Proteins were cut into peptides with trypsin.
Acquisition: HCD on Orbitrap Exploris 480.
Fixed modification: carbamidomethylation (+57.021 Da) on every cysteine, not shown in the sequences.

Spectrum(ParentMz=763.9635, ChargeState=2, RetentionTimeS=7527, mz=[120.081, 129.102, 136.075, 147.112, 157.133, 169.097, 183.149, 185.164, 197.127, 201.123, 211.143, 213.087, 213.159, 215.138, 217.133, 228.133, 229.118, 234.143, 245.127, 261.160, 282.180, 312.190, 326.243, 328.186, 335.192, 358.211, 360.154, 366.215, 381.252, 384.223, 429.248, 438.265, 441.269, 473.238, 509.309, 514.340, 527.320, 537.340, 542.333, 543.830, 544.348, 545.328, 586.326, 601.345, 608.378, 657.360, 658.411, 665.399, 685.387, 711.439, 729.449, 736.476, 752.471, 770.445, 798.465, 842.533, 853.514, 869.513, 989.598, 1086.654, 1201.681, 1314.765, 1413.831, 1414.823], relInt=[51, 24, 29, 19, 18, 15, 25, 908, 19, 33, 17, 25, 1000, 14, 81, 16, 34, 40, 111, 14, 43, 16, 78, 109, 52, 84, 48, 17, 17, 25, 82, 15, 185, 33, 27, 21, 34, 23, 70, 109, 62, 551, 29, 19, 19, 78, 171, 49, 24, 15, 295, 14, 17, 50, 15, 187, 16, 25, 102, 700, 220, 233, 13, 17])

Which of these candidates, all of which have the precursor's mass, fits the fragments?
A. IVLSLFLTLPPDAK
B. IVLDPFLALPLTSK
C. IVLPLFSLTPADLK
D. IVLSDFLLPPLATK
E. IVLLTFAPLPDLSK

Choose B, IVLDPFLALPLTSK. Totals of matched b and y ions: 7 for A, 19 for B, 7 for C, 7 for D and 8 for E.

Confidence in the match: 99%
Fragment matches:
m/z 120.081: immonium F
m/z 129.102: y1-H2O
m/z 147.112: y1
m/z 183.149: internal LP-CO
m/z 185.164: a2
m/z 197.127: internal LT-H2O
m/z 201.123: internal LD-CO
m/z 211.143: internal LP
m/z 213.087: internal DP
m/z 213.159: b2
m/z 215.138: internal LT
m/z 217.133: internal PF-CO
m/z 229.118: internal LD
m/z 234.143: y2
m/z 245.127: internal PF
m/z 261.160: internal FL
m/z 282.180: internal ALP
m/z 312.190: internal PLT
m/z 326.243: b3
m/z 328.186: internal VLD
m/z 335.192: y3
m/z 358.211: internal PFL
m/z 360.154: internal DPF
m/z 429.248: internal PFLA
m/z 441.269: b4
m/z 473.238: internal LDPF
m/z 527.320: y5-H2O
m/z 542.333: internal PFLAL
m/z 543.830: y10 2+
m/z 545.328: y5
m/z 601.345: y11 2+
m/z 658.411: y6
m/z 685.387: b6
m/z 711.439: y7-H2O
m/z 729.449: y7
m/z 842.533: y8
m/z 869.513: b8
m/z 989.598: y9
m/z 1086.654: y10
m/z 1201.681: y11
m/z 1314.765: y12
m/z 1413.831: y13
m/z 1414.823: y13 M+1